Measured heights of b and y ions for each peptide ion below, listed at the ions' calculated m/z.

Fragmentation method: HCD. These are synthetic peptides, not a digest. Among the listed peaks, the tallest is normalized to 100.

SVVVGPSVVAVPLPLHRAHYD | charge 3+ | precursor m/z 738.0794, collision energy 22
* m_z:134.0448 | height:1 | ion:y1
* m_z:187.1077 | height:27 | ion:b2
* m_z:286.1761 | height:48 | ion:b3
* m_z:385.2445 | height:17 | ion:b4
* m_z:434.1670 | height:1 | ion:y3
* m_z:442.2660 | height:13 | ion:b5
* m_z:504.7541 | height:1 | ion:y8++
* m_z:539.3188 | height:2 | ion:b6
* m_z:609.8226 | height:5 | ion:y10++
* m_z:626.3508 | height:1 | ion:b7
* m_z:659.3568 | height:3 | ion:y11++
* m_z:694.8753 | height:7 | ion:y12++
* m_z:725.4192 | height:1 | ion:b8
* m_z:744.4095 | height:14 | ion:y13++
* m_z:793.9437 | height:3 | ion:y14++
* m_z:837.4597 | height:3 | ion:y15++
* m_z:885.9861 | height:59 | ion:y16++
* m_z:914.4968 | height:100 | ion:y17++
* m_z:964.0311 | height:53 | ion:y18++
* m_z:1008.5010 | height:2 | ion:y8
* m_z:1013.5652 | height:23 | ion:y19++
* m_z:1218.6378 | height:8 | ion:y10
* m_z:1317.7062 | height:1 | ion:y11

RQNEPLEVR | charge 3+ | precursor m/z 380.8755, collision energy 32
* m_z:175.1190 | height:41 | ion:y1
* m_z:200.1086 | height:2 | ion:b3++
* m_z:264.6299 | height:5 | ion:b4++
* m_z:274.1874 | height:69 | ion:y2
* m_z:285.1670 | height:29 | ion:b2
* m_z:307.1870 | height:15 | ion:y5++
* m_z:371.7083 | height:3 | ion:y6++
* m_z:399.2099 | height:100 | ion:b3
* m_z:403.2299 | height:65 | ion:y3
* m_z:516.3140 | height:57 | ion:y4
* m_z:528.2525 | height:72 | ion:b4
* m_z:613.3668 | height:79 | ion:y5
* m_z:625.3052 | height:5 | ion:b5
* m_z:738.3893 | height:1 | ion:b6

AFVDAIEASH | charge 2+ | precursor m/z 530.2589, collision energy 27
* m_z:156.0768 | height:11 | ion:y1
* m_z:219.1128 | height:100 | ion:b2
* m_z:243.1088 | height:13 | ion:y2
* m_z:278.6399 | height:1 | ion:y5++
* m_z:314.1459 | height:14 | ion:y3
* m_z:318.1812 | height:13 | ion:b3
* m_z:371.6719 | height:1 | ion:y7++
* m_z:421.2061 | height:10 | ion:y8++
* m_z:433.2082 | height:7 | ion:b4
* m_z:443.1885 | height:23 | ion:y4
* m_z:494.7404 | height:4 | ion:y9++
* m_z:504.2453 | height:6 | ion:b5
* m_z:556.2725 | height:21 | ion:y5
* m_z:617.3293 | height:1 | ion:b6
* m_z:627.3097 | height:22 | ion:y6
* m_z:742.3366 | height:59 | ion:y7
* m_z:746.3719 | height:1 | ion:b7
* m_z:817.4091 | height:1 | ion:b8
* m_z:841.4050 | height:46 | ion:y8
* m_z:988.4734 | height:1 | ion:y9

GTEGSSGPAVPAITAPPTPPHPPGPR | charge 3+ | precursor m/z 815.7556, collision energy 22
* m_z:159.0764 | height:9 | ion:b2
* m_z:175.1190 | height:1 | ion:y1
* m_z:262.1530 | height:1 | ion:y5++
* m_z:272.1717 | height:1 | ion:y2
* m_z:288.1190 | height:6 | ion:b3
* m_z:330.6824 | height:1 | ion:y6++
* m_z:345.1405 | height:8 | ion:b4
* m_z:426.2459 | height:1 | ion:y4
* m_z:427.7352 | height:14 | ion:y8++
* m_z:432.1725 | height:16 | ion:b5
* m_z:478.2591 | height:1 | ion:y9++
* m_z:519.2045 | height:12 | ion:b6
* m_z:523.2987 | height:9 | ion:y5
* m_z:526.7855 | height:1 | ion:y10++
* m_z:575.3118 | height:100 | ion:y11++
* m_z:576.2260 | height:13 | ion:b7
* m_z:610.8304 | height:6 | ion:y12++
* m_z:660.3576 | height:1 | ion:y6
* m_z:661.3542 | height:5 | ion:y13++
* m_z:717.8962 | height:1 | ion:y14++
* m_z:744.3159 | height:2 | ion:b9
* m_z:753.4148 | height:1 | ion:y15++
* m_z:757.4104 | height:6 | ion:y7
* m_z:801.9412 | height:56 | ion:y16++
* m_z:843.3843 | height:20 | ion:b10
* m_z:851.4754 | height:4 | ion:y17++
* m_z:854.4631 | height:6 | ion:y8
* m_z:886.9940 | height:1 | ion:y18++
* m_z:935.5203 | height:27 | ion:y19++
* m_z:955.5108 | height:1 | ion:y9
* m_z:961.9839 | height:1 | ion:b21++
* m_z:964.0311 | height:21 | ion:y20++
* m_z:1007.5471 | height:15 | ion:y21++
* m_z:1011.4742 | height:2 | ion:b12
* m_z:1051.0631 | height:4 | ion:y22++
* m_z:1052.5636 | height:9 | ion:y10
* m_z:1079.5739 | height:8 | ion:y23++
* m_z:1124.5582 | height:2 | ion:b13
* m_z:1136.0739 | height:1 | ion:b25++
* m_z:1149.6163 | height:21 | ion:y11
* m_z:1220.6534 | height:1 | ion:y12
* m_z:1225.6060 | height:1 | ion:b14
* m_z:1296.6431 | height:7 | ion:b15
* m_z:1321.7012 | height:2 | ion:y13
* m_z:1434.7852 | height:1 | ion:y14
* m_z:1591.7963 | height:1 | ion:b18
* m_z:1602.8751 | height:2 | ion:y16

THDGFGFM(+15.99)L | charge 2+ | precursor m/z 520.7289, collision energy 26
* m_z:132.1019 | height:15 | ion:y1
* m_z:239.1139 | height:10 | ion:b2
* m_z:279.1373 | height:29 | ion:y2
* m_z:354.1408 | height:3 | ion:b3
* m_z:381.6639 | height:16 | ion:b7++
* m_z:411.1623 | height:2 | ion:b4
* m_z:426.2057 | height:3 | ion:y3
* m_z:455.1816 | height:21 | ion:b8++
* m_z:483.2272 | height:2 | ion:y4
* m_z:558.2307 | height:8 | ion:b5
* m_z:615.2521 | height:23 | ion:b6
* m_z:762.3206 | height:100 | ion:b7
* m_z:909.3560 | height:28 | ion:b8

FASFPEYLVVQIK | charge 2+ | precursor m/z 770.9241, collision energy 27
* m_z:147.1128 | height:3 | ion:y1
* m_z:219.1128 | height:23 | ion:b2
* m_z:260.1969 | height:3 | ion:y2
* m_z:306.1448 | height:23 | ion:b3
* m_z:388.2554 | height:6 | ion:y3
* m_z:453.2133 | height:3 | ion:b4
* m_z:487.3239 | height:9 | ion:y4
* m_z:544.8212 | height:41 | ion:y9++
* m_z:586.3923 | height:7 | ion:y5
* m_z:618.3553 | height:14 | ion:y10++
* m_z:699.4763 | height:7 | ion:y6
* m_z:862.5397 | height:10 | ion:y7
* m_z:955.4560 | height:1 | ion:b8
* m_z:991.5823 | height:7 | ion:y8
* m_z:1054.5244 | height:1 | ion:b9
* m_z:1088.6350 | height:100 | ion:y9
* m_z:1235.7035 | height:6 | ion:y10
* m_z:1322.7355 | height:13 | ion:y11
* m_z:1393.7726 | height:2 | ion:y12

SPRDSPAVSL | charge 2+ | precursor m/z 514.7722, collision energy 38
* m_z:132.1019 | height:34 | ion:y1
* m_z:185.0921 | height:1 | ion:b2
* m_z:219.1339 | height:64 | ion:y2
* m_z:272.1297 | height:2 | ion:b5++
* m_z:318.2024 | height:1 | ion:y3
* m_z:320.6561 | height:8 | ion:b6++
* m_z:341.1932 | height:3 | ion:b3
* m_z:356.1747 | height:4 | ion:b7++
* m_z:405.7089 | height:2 | ion:b8++
* m_z:449.2249 | height:1 | ion:b9++
* m_z:456.2201 | height:9 | ion:b4
* m_z:543.2521 | height:18 | ion:b5
* m_z:711.3420 | height:100 | ion:b7
* m_z:810.4105 | height:28 | ion:b8
* m_z:897.4424 | height:5 | ion:b9

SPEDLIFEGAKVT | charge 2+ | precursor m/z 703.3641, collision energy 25
* m_z:120.0655 | height:7 | ion:y1
* m_z:185.0921 | height:16 | ion:b2
* m_z:219.1339 | height:22 | ion:y2
* m_z:314.1347 | height:12 | ion:b3
* m_z:347.2289 | height:15 | ion:y3
* m_z:418.2660 | height:4 | ion:y4
* m_z:429.1616 | height:23 | ion:b4
* m_z:475.2875 | height:19 | ion:y5
* m_z:542.2457 | height:38 | ion:b5
* m_z:594.3008 | height:19 | ion:b11++
* m_z:604.3301 | height:17 | ion:y6
* m_z:611.3217 | height:2 | ion:y11++
* m_z:643.8350 | height:100 | ion:b12++
* m_z:655.3297 | height:36 | ion:b6
* m_z:659.8481 | height:19 | ion:y12++
* m_z:751.3985 | height:46 | ion:y7
* m_z:802.3981 | height:8 | ion:b7
* m_z:864.4825 | height:23 | ion:y8
* m_z:931.4407 | height:9 | ion:b8
* m_z:977.5666 | height:8 | ion:y9
* m_z:988.4622 | height:4 | ion:b9
* m_z:1059.4993 | height:20 | ion:b10
* m_z:1092.5935 | height:9 | ion:y10
* m_z:1187.5942 | height:15 | ion:b11
* m_z:1221.6361 | height:8 | ion:y11
* m_z:1286.6627 | height:4 | ion:b12
* m_z:1318.6890 | height:1 | ion:y12